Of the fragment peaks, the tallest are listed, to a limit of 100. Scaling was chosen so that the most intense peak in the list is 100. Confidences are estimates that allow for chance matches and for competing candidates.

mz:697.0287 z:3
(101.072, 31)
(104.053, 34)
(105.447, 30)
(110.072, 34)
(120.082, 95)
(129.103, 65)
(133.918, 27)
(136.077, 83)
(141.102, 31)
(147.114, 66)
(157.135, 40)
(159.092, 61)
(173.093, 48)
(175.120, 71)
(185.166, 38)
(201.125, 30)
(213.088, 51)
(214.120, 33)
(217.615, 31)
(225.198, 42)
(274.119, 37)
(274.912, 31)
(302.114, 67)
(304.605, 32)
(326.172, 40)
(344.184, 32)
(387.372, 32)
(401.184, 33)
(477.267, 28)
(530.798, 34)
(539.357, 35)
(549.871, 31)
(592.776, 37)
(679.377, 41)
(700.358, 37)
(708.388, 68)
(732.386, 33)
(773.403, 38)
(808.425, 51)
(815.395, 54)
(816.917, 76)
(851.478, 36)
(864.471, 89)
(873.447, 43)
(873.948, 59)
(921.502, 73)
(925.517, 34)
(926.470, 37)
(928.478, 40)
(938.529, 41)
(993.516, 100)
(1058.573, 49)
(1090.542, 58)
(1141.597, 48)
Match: ETIISGMGELHLEIYVER (good, 90%)
PTMs: none; Chemical formula: C92H149N23O30S; Precursor error: +3.9 ppm; Intensity explained: 31%; Backbone bonds with an ion: 8 of 17; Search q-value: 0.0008; Protein match: Elongation factor G, mitochondrial (MEF1, P25039); Measured neutral mass: 2088.064 Da; Residues whose order the peaks leave open: E1-I3, G6-L10, I14-E17
Labelled peaks: 136.077 immonium Y; 816.917 y14 2+; 921.502 y7; 175.120 y1; 873.948 y15 2+ M+1; 213.088 b2-H2O; 808.425 y6; 1058.573 y8; 873.447 y15 2+; 679.377 y5; 326.172 b3-H2O; 773.403 y13 2+; 110.072 immonium H; 104.053 immonium M; 344.184 b3

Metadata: Organism of origin: Saccharomyces cerevisiae. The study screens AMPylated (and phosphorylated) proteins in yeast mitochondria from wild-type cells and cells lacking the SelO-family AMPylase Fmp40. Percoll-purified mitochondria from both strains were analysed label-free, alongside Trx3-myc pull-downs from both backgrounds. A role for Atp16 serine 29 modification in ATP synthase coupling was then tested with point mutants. Sample conditions: material: mitochondria; genotype: wild type; method: Orbitrap Exploris 480, DDA positive mode. Digest: trypsin. The technique used to fragment the peptides was HCD.